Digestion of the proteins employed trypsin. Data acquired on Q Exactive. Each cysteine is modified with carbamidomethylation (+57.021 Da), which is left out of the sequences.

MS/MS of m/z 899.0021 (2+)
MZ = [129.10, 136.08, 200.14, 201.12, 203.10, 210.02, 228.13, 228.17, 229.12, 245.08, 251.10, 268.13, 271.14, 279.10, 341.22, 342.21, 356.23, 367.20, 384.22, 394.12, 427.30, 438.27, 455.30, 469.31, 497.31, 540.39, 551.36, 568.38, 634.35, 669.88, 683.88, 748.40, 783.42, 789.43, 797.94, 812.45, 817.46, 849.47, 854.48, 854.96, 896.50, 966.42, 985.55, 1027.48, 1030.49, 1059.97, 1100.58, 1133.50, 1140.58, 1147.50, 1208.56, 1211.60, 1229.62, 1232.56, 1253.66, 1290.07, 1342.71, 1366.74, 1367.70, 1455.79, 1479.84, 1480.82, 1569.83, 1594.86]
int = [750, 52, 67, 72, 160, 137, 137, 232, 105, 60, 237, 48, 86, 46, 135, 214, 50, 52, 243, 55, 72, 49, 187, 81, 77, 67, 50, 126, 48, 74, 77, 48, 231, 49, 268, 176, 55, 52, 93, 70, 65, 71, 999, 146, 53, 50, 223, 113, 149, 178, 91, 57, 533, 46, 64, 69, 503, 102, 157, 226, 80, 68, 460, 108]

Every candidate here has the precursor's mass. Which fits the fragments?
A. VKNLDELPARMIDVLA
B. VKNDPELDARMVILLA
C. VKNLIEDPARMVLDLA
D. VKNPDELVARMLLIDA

C fits best. b and y ion matches: 15 for A, 8 for B, 20 for C and 10 for D.

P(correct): 0.99
Identified fragments: internal NL-CO (200.14) | internal LD-CO (201.12) | internal NL (228.13) | b2 (228.17) | internal LD (229.12) | internal ED (245.08) | internal NLI (341.22) | b3 (342.21) | internal KNL (356.23) | a4 (427.30) | b4-NH3 (438.27) | b4 (455.30) | internal KNLI (469.31) | a5 (540.39) | b5-NH3 (551.36) | b5 (568.38) | b11^2 (634.35) | b12^2 (683.88) | b14-NH3^2 (789.43) | b14^2 (797.94) | b7 (812.45) | y7 (817.46) | y15^2 (849.47) | b15^2 (854.48) | y9 (985.55) | y10 (1100.58) | y11-H2O (1211.60) | y11 (1229.62) | y12 (1342.71) | b12 (1366.74) | y13 (1455.79) | b13 (1479.84) | y14 (1569.83) | b14 (1594.86)